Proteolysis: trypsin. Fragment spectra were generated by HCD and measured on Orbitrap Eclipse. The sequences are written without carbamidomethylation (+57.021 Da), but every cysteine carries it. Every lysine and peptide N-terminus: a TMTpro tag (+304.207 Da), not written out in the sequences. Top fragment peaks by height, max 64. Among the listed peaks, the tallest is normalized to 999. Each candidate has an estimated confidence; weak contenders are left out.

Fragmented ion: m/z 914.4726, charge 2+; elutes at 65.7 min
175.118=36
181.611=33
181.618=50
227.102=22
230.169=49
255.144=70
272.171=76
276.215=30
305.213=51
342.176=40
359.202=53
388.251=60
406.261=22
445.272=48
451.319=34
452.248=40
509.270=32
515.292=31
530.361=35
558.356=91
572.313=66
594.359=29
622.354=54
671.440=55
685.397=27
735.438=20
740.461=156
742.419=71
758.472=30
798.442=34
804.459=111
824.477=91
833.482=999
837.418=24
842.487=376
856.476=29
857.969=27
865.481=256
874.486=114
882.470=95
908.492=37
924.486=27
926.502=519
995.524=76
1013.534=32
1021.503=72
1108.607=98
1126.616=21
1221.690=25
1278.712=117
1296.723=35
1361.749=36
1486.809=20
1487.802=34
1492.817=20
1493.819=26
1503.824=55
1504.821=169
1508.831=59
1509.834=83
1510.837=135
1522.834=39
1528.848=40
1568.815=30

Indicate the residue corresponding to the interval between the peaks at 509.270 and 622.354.
The distance between the peaks is 113.084, which fits the residue mass of leucine or isoleucine (L/I), 113.084.

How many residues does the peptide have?
The peptide has 15 residues.

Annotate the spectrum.
175.118 (y1 +R); 272.171 (y2 +P); 359.202 (y3 +S); 515.292 (y5 +GV); 572.313 (y6 +G); 685.397 (y7 +I); 742.419 (y8 +G); 926.502 (y10 +PS); 452.248 (b1 +M(ox)); 509.270 (b2 +G); 622.354 (b3 +L); 735.438 (b4 +L); 255.144 (y2-NH3); 342.176 (y3-NH3); 908.492 (y10-H2O); 995.524 (y11-H3PO4); 1108.607 (y12-H3PO4); 1221.690 (y13-H3PO4); 1278.712 (y14-H3PO4); 445.272 (b2-CH4SO); 558.356 (b3-CH4SO); 671.440 (b4-CH4SO); 804.459 (b5-H3PO4); 594.359 (a3); 865.481 (prec-H3PO4++); 882.470 (prec-CH4SO++); 305.213 (whole tag)

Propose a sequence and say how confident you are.
M(ox)GLLS(ph)PSGIGGVSPR
ID confidence: very strong, 99%
Close rivals: none

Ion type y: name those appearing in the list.
y1, y2, y3, y5, y6, y7, y8 and y10.

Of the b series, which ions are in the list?
b1, b2, b3 and b4.

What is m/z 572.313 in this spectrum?
m/z 572.313: y6, the last 6 residues (GGVSPR), charge 1+.

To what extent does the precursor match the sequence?
The calculated m/z is 914.4716, so the error is +1.1 ppm.